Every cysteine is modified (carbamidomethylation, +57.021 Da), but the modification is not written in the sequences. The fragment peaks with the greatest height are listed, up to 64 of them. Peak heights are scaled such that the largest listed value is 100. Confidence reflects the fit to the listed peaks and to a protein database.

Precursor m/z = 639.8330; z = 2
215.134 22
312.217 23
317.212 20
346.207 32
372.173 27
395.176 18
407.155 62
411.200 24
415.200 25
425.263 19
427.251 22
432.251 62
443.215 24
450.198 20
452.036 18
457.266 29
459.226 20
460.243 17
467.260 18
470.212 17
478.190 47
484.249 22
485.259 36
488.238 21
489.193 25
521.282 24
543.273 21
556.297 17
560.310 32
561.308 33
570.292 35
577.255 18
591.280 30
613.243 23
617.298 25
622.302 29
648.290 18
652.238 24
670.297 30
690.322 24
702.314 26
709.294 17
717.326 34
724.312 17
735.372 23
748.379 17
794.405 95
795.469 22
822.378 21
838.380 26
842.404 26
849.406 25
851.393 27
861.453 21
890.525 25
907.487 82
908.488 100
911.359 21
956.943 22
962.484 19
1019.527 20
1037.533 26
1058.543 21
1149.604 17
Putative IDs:
  EIEIAYQDVAK (fairly confident, 90%)
  EIELAYQDVAK (doubtful, 10%)
Elemental formula: C57H91N13O20 | Theoretical neutral mass: 1277.6503 Da | Precursor mass error: +0.9 ppm | Explained intensity: 30% | Bonds covered: 6 of 10 | Observed mass: 1277.651 Da | Residues the ladder does not order: I2-E3, D8-K11
Peaks accounted for for the leading candidate: {"432.251": "y4", "560.310": "y5", "794.405": "y7", "907.487": "y8", "1149.604": "y10", "372.173": "b3", "485.259": "b4", "556.297": "b5", "543.273": "y5-17", "457.266": "a4", "407.155": "internal YQD", "427.251": "internal IEIA", "478.190": "internal AYQD"}

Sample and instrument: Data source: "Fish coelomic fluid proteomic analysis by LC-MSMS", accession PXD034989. Cleaved with trypsin. The experiment used timsTOF Pro as its mass spectrometer.